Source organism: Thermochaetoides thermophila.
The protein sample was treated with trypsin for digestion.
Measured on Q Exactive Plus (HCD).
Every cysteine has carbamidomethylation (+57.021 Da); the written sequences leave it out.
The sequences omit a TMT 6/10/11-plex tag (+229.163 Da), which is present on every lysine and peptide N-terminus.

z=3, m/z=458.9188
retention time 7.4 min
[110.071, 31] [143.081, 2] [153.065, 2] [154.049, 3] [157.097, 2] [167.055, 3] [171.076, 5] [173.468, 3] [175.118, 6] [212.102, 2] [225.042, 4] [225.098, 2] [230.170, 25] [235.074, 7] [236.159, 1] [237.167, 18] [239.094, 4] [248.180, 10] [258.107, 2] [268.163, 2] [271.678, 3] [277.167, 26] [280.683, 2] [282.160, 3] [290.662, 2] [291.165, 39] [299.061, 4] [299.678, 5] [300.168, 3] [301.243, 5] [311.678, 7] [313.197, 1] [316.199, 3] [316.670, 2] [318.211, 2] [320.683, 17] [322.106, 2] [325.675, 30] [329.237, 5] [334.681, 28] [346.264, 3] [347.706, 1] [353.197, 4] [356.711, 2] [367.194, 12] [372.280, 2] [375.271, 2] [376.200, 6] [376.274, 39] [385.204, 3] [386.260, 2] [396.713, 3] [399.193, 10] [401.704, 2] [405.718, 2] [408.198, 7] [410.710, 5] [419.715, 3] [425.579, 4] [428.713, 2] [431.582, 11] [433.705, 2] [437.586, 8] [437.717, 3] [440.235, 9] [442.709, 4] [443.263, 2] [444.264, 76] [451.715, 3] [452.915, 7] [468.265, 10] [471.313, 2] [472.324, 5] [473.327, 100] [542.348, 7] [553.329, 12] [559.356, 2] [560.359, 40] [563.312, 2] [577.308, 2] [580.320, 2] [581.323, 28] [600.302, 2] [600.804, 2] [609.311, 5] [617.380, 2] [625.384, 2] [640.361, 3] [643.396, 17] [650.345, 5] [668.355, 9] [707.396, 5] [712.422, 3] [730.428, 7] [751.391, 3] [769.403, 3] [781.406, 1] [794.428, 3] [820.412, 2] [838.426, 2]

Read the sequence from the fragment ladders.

For precursor m/z 458.9188 and charge 3+: neutral mass 1373.735 Da.

With water plus a proton (19.018) as the starting point, the y ladder from the C-terminus reads:
y1 376.274: +357.256 = K(+229.16)
y2 473.327: +97.053 = P
y3 560.359: +87.032 = S
y4 707.396: +147.037 = M(+15.99)
y5 794.428: +87.032 = S
Going from the last y ion to the whole peptide (MH+): 580.31 = a stretch that the mass alone does not identify

Start at 1.007 (a proton) and follow the b series from the N-terminus:
b1 329.237: +328.230 = V with the terminal +229.16
b2 444.264: +115.027 = D
b3 581.323: +137.059 = H
b4 668.355: +87.032 = S

We match the spectrum to VDHSM(+15.99)SPK, calculated mass 1373.738 Da.

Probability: 0.99
Fragment annotation: 110.071 -> imm H; 225.098 -> internal HS; 230.170 -> intact tag; 235.074 -> internal SM(+15.99); 237.167 -> y(2)++; 271.678 -> y(3)-H2O++; 280.683 -> y(3)++; 282.160 -> b(3)-H2O++; 291.165 -> b(3)++; 301.243 -> a(1); 322.106 -> internal SM(+15.99)S; 325.675 -> b(4)-H2O++; 329.237 -> b(1); 334.681 -> b(4)++; 376.274 -> y(1); 399.193 -> b(5)-H2O++; 408.198 -> b(5)++; 437.586 -> prec-CH4SO+++; 442.709 -> b(6)-H2O++; 444.264 -> b(2); 451.715 -> b(6)++; 452.915 -> prec-H2O+++; 473.327 -> y(2); 542.348 -> y(3)-H2O; 553.329 -> a(3); 560.359 -> y(3); 563.312 -> b(3)-H2O; 581.323 -> b(3); 640.361 -> a(4); 643.396 -> y(4)-CH4SO; 650.345 -> b(4)-H2O; 668.355 -> b(4); 707.396 -> y(4); 730.428 -> y(5)-CH4SO; 751.391 -> b(5)-CH4SO; 794.428 -> y(5); 838.426 -> b(6)-CH4SO